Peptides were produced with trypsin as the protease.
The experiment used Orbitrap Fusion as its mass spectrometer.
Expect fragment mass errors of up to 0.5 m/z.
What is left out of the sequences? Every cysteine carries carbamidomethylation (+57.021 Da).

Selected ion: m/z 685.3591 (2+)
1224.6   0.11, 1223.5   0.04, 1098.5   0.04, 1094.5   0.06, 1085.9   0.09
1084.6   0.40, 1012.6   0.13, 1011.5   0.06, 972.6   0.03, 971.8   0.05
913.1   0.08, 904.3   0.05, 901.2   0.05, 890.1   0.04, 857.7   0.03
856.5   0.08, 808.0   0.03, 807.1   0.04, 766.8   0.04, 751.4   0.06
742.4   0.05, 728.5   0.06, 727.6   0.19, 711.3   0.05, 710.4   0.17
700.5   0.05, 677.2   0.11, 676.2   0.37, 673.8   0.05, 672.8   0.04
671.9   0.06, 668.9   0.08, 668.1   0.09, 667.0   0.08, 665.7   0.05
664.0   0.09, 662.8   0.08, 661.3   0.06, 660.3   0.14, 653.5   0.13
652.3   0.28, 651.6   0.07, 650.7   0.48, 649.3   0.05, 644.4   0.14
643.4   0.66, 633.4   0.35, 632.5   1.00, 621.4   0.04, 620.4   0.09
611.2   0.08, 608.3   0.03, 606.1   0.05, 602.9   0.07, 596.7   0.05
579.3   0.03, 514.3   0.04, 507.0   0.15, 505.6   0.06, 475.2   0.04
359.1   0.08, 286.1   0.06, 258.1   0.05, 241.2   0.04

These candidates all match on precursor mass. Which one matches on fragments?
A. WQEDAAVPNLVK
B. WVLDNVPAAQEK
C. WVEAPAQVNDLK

B fits best. Matched b and y ion counts: 3 for A, 11 for B and 4 for C.

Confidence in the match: 99%
Annotated peaks: 286.1 [b2] | 475.2 [y4] | 514.3 [b4] | 611.2 [b5-NH3] | 643.4 [y6] | 644.4 [y6+i] | 676.2 [precursor-H2O²⁺] | 710.4 [b6-NH3] | 711.3 [b6-NH3+i] | 727.6 [b6] | 728.5 [b6+i] | 742.4 [y7] | 856.5 [y8] | 1084.6 [y10] | 1094.5 [b10] | 1223.5 [b11]